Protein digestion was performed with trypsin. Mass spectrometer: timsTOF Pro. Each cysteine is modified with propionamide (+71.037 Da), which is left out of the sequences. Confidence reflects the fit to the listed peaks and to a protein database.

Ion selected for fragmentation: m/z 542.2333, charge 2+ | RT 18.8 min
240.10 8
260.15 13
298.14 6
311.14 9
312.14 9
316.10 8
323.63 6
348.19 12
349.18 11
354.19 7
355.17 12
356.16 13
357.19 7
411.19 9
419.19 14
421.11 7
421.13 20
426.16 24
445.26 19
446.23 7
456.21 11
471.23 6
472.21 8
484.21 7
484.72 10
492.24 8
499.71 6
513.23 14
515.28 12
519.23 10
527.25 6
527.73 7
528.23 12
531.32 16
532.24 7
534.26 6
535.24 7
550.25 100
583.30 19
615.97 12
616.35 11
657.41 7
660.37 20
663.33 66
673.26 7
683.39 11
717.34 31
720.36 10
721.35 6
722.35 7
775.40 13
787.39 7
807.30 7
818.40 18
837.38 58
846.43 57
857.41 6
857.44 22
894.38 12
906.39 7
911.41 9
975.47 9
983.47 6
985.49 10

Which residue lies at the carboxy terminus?
Lysine (K)

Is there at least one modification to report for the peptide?
No, none to report.

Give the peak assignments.
348.19 -> y3, 550.25 -> y5, 663.33 -> y6, 837.38 -> y7, 419.19 -> y7(2+), 484.72 -> y8(2+), 421.13 -> b3, 532.24 -> y5-H2O

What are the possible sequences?
DMCLSDSNK (prob. 98%)

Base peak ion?
m/z 550.25: y5, the last 5 residues (SDSNK), charge 1+.